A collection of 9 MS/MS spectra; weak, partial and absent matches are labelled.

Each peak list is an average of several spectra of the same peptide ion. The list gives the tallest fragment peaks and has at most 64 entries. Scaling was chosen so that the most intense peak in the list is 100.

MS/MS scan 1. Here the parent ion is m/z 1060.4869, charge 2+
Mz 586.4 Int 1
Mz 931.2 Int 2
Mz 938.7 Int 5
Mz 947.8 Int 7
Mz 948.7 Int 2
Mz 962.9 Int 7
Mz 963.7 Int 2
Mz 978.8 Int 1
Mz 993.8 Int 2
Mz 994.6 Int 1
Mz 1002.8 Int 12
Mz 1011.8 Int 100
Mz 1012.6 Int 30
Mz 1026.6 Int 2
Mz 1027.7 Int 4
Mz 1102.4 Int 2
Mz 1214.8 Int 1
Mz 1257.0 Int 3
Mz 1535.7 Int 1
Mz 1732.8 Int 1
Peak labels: 1732.8 b15+, 938.7 b17-H3PO4++, 1011.8 parent-H3PO4++
Candidates:
#1 C[Pyro-carbamidomethyl]HAC[Carbamidomethyl]VGGT[Phospho]VVREDIDKLK, 0.60
#2 other, 0.40

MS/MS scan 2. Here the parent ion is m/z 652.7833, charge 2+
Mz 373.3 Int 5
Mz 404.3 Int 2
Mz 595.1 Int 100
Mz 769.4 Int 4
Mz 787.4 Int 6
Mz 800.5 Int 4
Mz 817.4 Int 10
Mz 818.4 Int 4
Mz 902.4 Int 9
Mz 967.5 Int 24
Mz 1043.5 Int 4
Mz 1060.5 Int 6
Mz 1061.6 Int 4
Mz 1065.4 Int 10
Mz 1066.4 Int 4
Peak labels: 902.4 y7+, 1065.4 y8+ +Y, 373.3 y3-NH3+, 967.5 y8-H3PO4+, 817.4 b7-H3PO4+, 1060.5 b9-H3PO4+, 818.4 b7-H3PO4+ isotope, 1061.6 b9-H3PO4+ isotope, 1066.4 y8+ isotope
Candidates:
#1 Q[Gln->pyro-Glu]KYST[Phospho]LMNEK, 0.45
#2 Q[Gln->pyro-Glu]KYS[Phospho]TLMNEK, 0.45
Same sequence; the site is what is uncertain.

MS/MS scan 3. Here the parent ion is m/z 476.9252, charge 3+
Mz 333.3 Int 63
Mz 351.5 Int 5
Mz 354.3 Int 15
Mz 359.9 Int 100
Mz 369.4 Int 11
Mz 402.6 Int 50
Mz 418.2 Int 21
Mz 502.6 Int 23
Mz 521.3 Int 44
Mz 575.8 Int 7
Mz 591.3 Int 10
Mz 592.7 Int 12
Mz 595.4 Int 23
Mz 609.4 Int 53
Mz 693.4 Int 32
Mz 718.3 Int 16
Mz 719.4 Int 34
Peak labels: 521.3 y4+, 418.2 y7++ +VQS, 693.4 b6+, 591.3 y5-NH3+, 718.3 y6-H2O+, 595.4 b6-H3PO4+, 575.8 b10-H2O++, 592.7 b11-H3PO4++
Candidates:
#1 KKS[Phospho]GLVQSLFNK, 0.90

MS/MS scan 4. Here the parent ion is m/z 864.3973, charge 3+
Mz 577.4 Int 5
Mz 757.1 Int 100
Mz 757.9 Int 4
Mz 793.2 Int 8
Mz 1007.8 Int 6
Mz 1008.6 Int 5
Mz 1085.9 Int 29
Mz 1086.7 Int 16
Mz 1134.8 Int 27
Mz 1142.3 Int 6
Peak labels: 577.4 y5+, 793.2 y14++, 1134.8 y20++, 757.1 y20+++, 1142.3 y21-H3PO4++, 1085.9 y19++ or y20-H3PO4++
Candidates:
#1 IPLPPSWTDNPRDS[Phospho]GEGDTTSLR, 0.20
#2 IPLPPSWTDNPRDSGEGDTTS[Phospho]LR, 0.10
#3 IPLPPS[Phospho]WTDNPRDSGEGDTTSLR, 0.10
#4 IPLPPSWTDNPRDSGEGDT[Phospho]TSLR, 0.05
#5 other, 0.55
Same sequence; the site is what is uncertain.

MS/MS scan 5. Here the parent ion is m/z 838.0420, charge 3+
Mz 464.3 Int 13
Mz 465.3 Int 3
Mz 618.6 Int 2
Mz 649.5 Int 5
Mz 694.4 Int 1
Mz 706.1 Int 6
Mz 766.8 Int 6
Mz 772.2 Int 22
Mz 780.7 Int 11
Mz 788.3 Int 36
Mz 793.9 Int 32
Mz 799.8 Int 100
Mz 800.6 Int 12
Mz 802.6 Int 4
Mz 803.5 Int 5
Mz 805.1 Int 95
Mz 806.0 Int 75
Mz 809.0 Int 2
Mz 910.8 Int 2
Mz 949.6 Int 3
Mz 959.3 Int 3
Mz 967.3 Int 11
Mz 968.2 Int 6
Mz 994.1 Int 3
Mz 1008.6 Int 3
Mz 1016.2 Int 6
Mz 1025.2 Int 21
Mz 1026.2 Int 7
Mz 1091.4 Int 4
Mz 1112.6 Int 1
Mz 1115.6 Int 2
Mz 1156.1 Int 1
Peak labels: 464.3 y4+, 802.6 y14++, 649.5 b11++, 706.1 b12++ +L, 1025.2 b18++, 803.5 y8-H3PO4+, 967.3 b17-NH3++, 805.1 parent-H3PO4+++, 465.3 y4+ isotope
Candidates:
#1 NTTLNNHNNHHLNSS[Phospho]GNVPYGK, 0.30
#2 NTTLNNHNNHHLNS[Phospho]SGNVPYGK, 0.20
#3 other, 0.50
Same sequence; the site is what is uncertain.

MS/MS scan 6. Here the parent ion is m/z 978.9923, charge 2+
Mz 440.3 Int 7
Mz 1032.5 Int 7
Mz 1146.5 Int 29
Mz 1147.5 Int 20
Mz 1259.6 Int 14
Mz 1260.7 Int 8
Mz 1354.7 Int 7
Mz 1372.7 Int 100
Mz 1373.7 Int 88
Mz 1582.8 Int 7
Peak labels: 1146.5 b9+, 1259.6 b10+ +L, 1372.7 b11+ +L, 1582.8 b13+ +PL, 1354.7 b11-H2O+, 1147.5 b9+ isotope, 1260.7 b10+ isotope, 1373.7 b11+ isotope
Candidates:
#1 SDKEWNRDDLLPLNNK, 0.90

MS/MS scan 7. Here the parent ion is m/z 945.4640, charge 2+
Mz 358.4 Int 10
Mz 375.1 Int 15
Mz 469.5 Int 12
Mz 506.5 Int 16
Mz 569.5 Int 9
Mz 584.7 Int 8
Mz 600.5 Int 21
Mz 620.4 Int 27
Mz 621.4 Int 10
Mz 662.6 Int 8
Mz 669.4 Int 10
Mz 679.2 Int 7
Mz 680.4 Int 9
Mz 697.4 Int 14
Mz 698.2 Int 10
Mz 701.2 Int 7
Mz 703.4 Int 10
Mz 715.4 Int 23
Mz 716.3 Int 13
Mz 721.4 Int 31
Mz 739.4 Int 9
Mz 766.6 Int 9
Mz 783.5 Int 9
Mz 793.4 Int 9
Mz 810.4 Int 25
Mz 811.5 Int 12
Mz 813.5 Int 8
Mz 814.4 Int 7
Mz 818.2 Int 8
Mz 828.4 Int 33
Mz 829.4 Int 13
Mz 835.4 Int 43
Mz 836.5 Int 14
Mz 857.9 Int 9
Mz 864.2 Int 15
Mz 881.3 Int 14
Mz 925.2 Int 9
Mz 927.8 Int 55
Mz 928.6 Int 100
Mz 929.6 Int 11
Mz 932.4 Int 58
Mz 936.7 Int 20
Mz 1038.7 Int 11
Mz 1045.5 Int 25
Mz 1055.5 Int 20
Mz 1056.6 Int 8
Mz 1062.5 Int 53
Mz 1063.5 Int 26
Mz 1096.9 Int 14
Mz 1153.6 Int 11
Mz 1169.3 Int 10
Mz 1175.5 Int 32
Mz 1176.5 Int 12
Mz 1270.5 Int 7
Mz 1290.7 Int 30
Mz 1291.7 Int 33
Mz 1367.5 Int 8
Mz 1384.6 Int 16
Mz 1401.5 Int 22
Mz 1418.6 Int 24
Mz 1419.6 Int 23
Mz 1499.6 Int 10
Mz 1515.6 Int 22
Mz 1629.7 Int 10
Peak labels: 375.1 y3+ +NNK, 506.5 y4+ +M, 620.4 y5+ +N, 721.4 y6+ +T, 835.4 y7+ +N, 1062.5 y9+ +IN, 1175.5 y10+ +L, 1290.7 y11+ +D, 1418.6 y12+ +Q, 766.6 y13++ +I, 600.5 b6+, 715.4 b7+ +D, 828.4 b8+ +L, 1055.5 b10+ +IN, 1270.5 b12+ +NT, 1384.6 b13+ +N, 1515.6 b14+ +M, 1629.7 b15+ +N, 703.4 y6-H2O+, 818.2 y7-NH3+, 932.4 y8-NH3+, 1045.5 y9-NH3+, 697.4 b7-H2O+, 810.4 b8-H2O+, 1367.5 b13-NH3+, 936.7 parent-H2O++, 621.4 y5+ isotope, 716.3 b7+ isotope, 811.5 b8-H2O+ isotope, 829.4 b8+ isotope, 836.5 y7+ isotope, 1056.6 b10+ isotope, 1063.5 y9+ isotope, 1176.5 y10+ isotope, 1419.6 y12+ isotope
Candidates:
#1 LGGMIQDLINNTNMNNK, 0.98

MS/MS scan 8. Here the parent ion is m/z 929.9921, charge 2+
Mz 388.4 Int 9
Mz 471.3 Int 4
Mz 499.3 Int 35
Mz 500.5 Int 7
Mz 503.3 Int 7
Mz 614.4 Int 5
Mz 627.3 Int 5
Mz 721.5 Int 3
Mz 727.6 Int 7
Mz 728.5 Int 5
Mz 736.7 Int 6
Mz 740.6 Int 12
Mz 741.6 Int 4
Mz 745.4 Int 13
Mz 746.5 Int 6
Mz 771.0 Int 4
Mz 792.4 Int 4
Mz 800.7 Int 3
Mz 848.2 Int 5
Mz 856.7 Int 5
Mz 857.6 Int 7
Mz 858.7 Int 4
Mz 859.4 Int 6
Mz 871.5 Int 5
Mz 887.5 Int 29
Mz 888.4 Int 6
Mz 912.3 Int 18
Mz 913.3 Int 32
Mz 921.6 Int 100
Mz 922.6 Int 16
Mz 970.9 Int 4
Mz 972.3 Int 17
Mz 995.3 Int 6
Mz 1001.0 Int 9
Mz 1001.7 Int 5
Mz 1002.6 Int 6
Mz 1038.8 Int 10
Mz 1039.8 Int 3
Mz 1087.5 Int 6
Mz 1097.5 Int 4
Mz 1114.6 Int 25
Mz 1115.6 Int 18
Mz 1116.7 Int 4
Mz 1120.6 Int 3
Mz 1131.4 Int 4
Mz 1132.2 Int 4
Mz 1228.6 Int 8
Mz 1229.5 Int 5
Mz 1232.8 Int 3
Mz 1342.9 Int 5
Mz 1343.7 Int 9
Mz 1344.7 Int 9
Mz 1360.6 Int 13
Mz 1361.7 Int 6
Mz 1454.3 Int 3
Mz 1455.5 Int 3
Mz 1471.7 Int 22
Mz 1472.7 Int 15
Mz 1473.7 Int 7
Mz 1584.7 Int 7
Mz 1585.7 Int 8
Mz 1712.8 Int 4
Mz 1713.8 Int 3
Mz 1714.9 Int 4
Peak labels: 388.4 y3+ +LQK, 503.3 y4+ +D, 745.4 y6+ +NQ, 972.3 y8+ +NI, 1232.8 y10+ +LF, 1360.6 y11+ +Q, 499.3 b4+, 627.3 b5+ +Q, 740.6 b6+ +L, 887.5 b7+ +F, 1114.6 b9+ +NI, 1228.6 b10+ +N, 1471.7 b12+ +QD, 1584.7 b13+ +L, 1712.8 b14+ +Q, 614.4 y5-NH3+, 1343.7 y11-NH3+, 1097.5 b9-NH3+, 471.3 a4+, 859.4 a7+, 500.5 b4+ isotope, 741.6 b6+ isotope, 746.5 y6+ isotope, 888.4 b7+ isotope, 1115.6 b9+ isotope, 1229.5 b10+ isotope, 1344.7 y11-NH3+ isotope, 1361.7 y11+ isotope, 1472.7 b12+ isotope, 1585.7 b13+ isotope, 1713.8 b14+ isotope
Candidates:
#1 NRLDQLFNINQDLQK, 0.99

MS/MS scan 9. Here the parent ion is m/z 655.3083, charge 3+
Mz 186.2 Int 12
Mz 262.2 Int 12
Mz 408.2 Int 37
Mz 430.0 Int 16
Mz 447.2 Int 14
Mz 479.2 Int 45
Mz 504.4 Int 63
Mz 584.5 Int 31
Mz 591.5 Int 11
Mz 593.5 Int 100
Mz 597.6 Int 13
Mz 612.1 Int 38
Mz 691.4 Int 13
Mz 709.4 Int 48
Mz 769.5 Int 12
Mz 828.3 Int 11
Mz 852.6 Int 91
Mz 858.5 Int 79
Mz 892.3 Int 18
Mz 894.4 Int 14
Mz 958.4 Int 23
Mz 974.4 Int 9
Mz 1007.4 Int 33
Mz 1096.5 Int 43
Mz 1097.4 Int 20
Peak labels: 408.2 y3+ +FNK, 479.2 y4+ +A, 447.2 y8++, 1007.4 y9+ +N, 504.4 y9++, 858.5 b8+, 430.0 b8++, 593.5 b11++ +VNN, 852.6 b16++, 584.5 b11-H2O++, 186.2 a2+
Candidates:
#1 NVSQSNVEVNNANDAFNK, 0.90

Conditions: This one is from Plasmodium falciparum. Ion dissociation was performed by CID. Fragments were measured at unit resolution, so match them within 0.5 m/z.